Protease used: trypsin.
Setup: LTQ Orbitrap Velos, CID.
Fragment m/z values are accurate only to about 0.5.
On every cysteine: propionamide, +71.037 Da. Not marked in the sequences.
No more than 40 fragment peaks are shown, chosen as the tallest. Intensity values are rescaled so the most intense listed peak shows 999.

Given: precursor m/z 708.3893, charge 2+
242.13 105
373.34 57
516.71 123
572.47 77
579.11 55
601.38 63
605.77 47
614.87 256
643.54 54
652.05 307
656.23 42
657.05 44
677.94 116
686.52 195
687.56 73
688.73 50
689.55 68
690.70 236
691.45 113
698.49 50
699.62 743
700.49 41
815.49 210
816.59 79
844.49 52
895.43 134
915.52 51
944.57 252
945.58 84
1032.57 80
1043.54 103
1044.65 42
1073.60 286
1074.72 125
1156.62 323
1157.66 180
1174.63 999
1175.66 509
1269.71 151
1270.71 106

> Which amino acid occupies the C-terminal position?
It is lysine (K).

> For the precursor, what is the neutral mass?
Mass (neutral) 1414.764 Da, computed as (m/z − 1.00728) × 2.

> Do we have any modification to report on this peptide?
Nope.

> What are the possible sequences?
- LKTEEENAQLLK (secure, 99%)

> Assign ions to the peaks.
mz,ion
242.13,b_2
373.34,y_3
572.47,y_5
601.38,b_5
652.05,y_11^2+
686.52,y_6
687.56,y_6 isotope
699.62,p-H2O^2+
815.49,y_7
816.59,y_7 isotope
844.49,b_7
915.52,b_8
944.57,y_8
945.58,y_8 isotope
1043.54,b_9
1044.65,b_9 isotope
1073.60,y_9
1074.72,y_9 isotope
1156.62,b_10
1174.63,y_10
1175.66,y_10 isotope
1269.71,b_11
1270.71,b_11 isotope

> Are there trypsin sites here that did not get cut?
The missed-cleavage count is 1, with no cut after K2.

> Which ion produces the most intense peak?
m/z: 1174.63 | Ion: y_10 | Description: the last 10 residues (TEEENAQLLK), charge 1+

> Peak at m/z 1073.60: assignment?
At m/z 1073.60: y_9, corresponding to the last 9 residues (EEENAQLLK), charge 1+.